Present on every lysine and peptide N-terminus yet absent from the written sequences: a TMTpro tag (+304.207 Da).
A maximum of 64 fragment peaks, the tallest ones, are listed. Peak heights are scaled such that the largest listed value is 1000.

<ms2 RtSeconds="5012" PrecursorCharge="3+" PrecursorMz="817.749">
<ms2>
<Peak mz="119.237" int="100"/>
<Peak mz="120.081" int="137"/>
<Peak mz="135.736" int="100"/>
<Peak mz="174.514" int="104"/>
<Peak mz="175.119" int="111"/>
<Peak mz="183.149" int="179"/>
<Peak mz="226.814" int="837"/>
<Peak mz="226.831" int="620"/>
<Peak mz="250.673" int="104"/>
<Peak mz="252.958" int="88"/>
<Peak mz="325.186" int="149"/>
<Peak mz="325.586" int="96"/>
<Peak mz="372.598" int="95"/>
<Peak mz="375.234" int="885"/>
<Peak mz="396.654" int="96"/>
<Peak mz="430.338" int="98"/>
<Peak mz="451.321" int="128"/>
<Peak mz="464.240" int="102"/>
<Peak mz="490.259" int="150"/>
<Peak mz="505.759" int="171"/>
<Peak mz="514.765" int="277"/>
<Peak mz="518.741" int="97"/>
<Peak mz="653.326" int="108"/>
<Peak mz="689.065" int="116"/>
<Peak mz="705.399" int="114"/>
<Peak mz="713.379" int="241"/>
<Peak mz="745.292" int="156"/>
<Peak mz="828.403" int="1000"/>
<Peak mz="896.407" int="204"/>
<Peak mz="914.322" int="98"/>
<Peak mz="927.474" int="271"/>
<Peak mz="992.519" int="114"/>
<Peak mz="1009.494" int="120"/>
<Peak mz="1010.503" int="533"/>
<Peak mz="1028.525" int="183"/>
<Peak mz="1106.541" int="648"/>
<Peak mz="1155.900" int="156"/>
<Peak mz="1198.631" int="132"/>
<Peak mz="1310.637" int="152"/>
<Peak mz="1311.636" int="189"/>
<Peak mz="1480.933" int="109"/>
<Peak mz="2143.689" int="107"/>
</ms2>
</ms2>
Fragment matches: 120.081 is imm. F | 175.119 is y1 | 325.186 is internal PIN | 375.234 is y3 | 490.259 is y4 | 653.326 is y5 | 713.379 is b4 | 828.403 is b5 | 896.407 is y7 | 927.474 is b6 | 1009.494 is y8 | 1010.503 is b7-H2O | 1028.525 is b7 | 1106.541 is y9 | 1198.631 is b9 | 1310.637 is y11 | 1311.636 is y11 M+1
Top candidate: SYGTDVTLGFPINEYN(deam)SLR, probability 99%
Modified residues: deamidation on N16 | Molecular formula: C104[13C]7H168N24[15N]2O36 | Share of listed intensity explained: 55% | Bonds covered: 13 of 18 | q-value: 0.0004

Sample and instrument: The protease here was trypsin. Measurements were performed with Orbitrap Fusion Lumos as the instrument.